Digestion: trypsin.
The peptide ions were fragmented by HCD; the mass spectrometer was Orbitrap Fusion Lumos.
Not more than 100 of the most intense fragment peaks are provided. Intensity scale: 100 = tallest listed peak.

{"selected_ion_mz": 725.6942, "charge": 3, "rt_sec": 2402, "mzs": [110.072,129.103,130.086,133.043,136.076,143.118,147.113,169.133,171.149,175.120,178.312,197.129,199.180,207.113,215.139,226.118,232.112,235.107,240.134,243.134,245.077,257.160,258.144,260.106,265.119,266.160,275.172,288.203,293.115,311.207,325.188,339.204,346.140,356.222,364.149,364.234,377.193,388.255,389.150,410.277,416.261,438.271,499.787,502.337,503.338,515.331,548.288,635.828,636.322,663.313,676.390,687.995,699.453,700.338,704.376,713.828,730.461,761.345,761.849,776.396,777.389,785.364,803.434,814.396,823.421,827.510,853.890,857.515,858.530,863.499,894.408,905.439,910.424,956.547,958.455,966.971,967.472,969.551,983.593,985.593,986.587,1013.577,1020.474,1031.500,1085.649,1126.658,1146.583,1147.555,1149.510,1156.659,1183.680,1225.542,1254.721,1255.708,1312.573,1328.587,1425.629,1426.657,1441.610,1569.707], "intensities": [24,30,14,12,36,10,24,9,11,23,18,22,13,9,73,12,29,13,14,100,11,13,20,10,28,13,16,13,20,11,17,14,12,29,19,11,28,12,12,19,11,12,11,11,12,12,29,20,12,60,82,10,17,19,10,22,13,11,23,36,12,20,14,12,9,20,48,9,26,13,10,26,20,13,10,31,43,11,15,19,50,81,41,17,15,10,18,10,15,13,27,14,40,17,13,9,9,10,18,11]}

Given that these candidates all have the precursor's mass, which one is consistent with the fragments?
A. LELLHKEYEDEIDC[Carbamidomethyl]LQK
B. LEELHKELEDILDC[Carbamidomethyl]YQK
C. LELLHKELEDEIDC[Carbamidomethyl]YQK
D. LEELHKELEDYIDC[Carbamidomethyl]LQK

Choose A, LELLHKEYEDEIDC[Carbamidomethyl]LQK. Matches among the b and y ions: 24 for A, 7 for B, 13 for C and 14 for D.

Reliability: 0.99
Fragment annotation:
| m/z | ion |
|---|---|
| 243.134 | b2 |
| 215.139 | a2 |
| 663.313 | y5 |
| 853.890 | y13++ |
| 967.472 | y15++ iso1 |
| 1020.474 | y8 |
| 776.396 | y6 |
| 136.076 | immonium Y |
| 966.971 | y15++ |
| 129.103 | y1-H2O |
| 548.288 | y4 |
| 356.222 | b3 |
| 905.439 | y7 |
| 147.113 | y1 |
| 110.072 | immonium H |
| 785.364 | y12++ |
| 258.144 | y2-NH3 |
| 635.828 | b10++ |
| 910.424 | y14++ |
| 700.338 | b11++ |
| 1441.610 | y11 |
| 1031.500 | y16++ |
| 275.172 | y2 |
| 1149.510 | y9 |
| 130.086 | y1-NH3 |
| 1312.573 | y10 |
| 257.160 | y2-H2O |
| 863.499 | b7 |
| 133.043 | immonium C(cam) |
| 814.396 | b13++ |
| 388.255 | y3 |
| 389.150 | int IDC[Carbamidomethyl] |
| 1569.707 | y12 |
| 364.234 | int LLH |
| 958.455 | y15-NH3++ |
| 894.408 | b14++ |
| 687.995 | y16+++ |
Probably co-isolated: VPAGIGEQAIVQIR, charge 2, m/z 725.92; its peaks: y1 175.120, b2 197.129, y2 288.203, b4 325.188, y3 416.261, b5 438.271, y4 515.331, y6 699.453, y7 827.510, y8 956.547, y9 1013.577, y10 1126.658, y11 1183.680, y12 1254.721